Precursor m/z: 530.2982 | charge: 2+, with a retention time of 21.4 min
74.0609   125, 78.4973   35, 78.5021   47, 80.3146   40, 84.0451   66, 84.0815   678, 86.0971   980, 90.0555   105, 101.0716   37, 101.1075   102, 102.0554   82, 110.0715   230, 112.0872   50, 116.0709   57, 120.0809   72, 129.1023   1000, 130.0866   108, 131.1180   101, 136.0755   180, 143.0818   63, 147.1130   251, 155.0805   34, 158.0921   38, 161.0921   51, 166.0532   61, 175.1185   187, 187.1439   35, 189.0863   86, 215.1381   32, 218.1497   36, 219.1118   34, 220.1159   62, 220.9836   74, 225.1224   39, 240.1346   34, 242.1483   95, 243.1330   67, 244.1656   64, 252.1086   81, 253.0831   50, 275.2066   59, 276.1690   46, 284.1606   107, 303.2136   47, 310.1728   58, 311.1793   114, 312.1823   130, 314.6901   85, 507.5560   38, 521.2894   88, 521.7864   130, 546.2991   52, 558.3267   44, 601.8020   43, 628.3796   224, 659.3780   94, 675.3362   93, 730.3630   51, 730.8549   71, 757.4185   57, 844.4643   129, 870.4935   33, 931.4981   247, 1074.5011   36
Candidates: {"KSGQLNLSGR": 0.99}
Modifications: none
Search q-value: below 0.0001
Source protein: Leucine-rich repeat-containing protein 40 (LRRC40, Q9H9A6)
Location: 37-46
Protein's organism: Homo sapiens
Order taken from the database: G3-Q4, N6-G9
Marked peaks:
74.0609   125 "?", 78.4973   35 "?", 78.5021   47 "?", 80.3146   40 "?", 84.0451   66 "immonium Q-NH3", 84.0815   678 "immonium K-NH3", 86.0971   980 "immonium L/I", 90.0555   105 "?", 101.0716   37 "immonium Q", 101.1075   102 "a1", 102.0554   82 "?", 110.0715   230 "?", 112.0872   50 "immonium R-NH3", 116.0709   57 "?", 120.0809   72 "?", 129.1023   1000 "?", 130.0866   108 "?", 131.1180   101 "?", 136.0755   180 "?", 143.0818   63 "?", 147.1130   251 "?", 155.0805   34 "?", 158.0921   38 "y1-NH3", 161.0921   51 "?", 166.0532   61 "?", 175.1185   187 "y1", 187.1439   35 "?", 189.0863   86 "?", 215.1381   32 "?", 218.1497   36 "?", 219.1118   34 "?", 220.1159   62 "?", 220.9836   74 "?", 225.1224   39 "?", 240.1346   34 "?", 242.1483   95 "?", 243.1330   67 "?", 244.1656   64 "?", 252.1086   81 "?", 253.0831   50 "?", 275.2066   59 "?", 276.1690   46 "?", 284.1606   107 "?", 303.2136   47 "?", 310.1728   58 "?", 311.1793   114 "?", 312.1823   130 "?", 314.6901   85 "?", 507.5560   38 "?", 521.2894   88 "precursor-H2O^2+", 521.7864   130 "precursor-NH3^2+", 546.2991   52 "y5", 558.3267   44 "?", 601.8020   43 "?", 628.3796   224 "?", 659.3780   94 "y6", 675.3362   93 "?", 730.3630   51 "?", 730.8549   71 "?", 757.4185   57 "?", 844.4643   129 "y8", 870.4935   33 "?", 931.4981   247 "y9", 1074.5011   36 "?"

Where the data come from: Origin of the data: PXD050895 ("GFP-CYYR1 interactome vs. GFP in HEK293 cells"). Organism of origin: Homo sapiens. Sample details: strain: HEK293; material: cell lysate; extract: GFP-Trap affinity pull-down. Enzyme: trypsin. MS2 spectra: HCD, acquired on Q Exactive HF-X.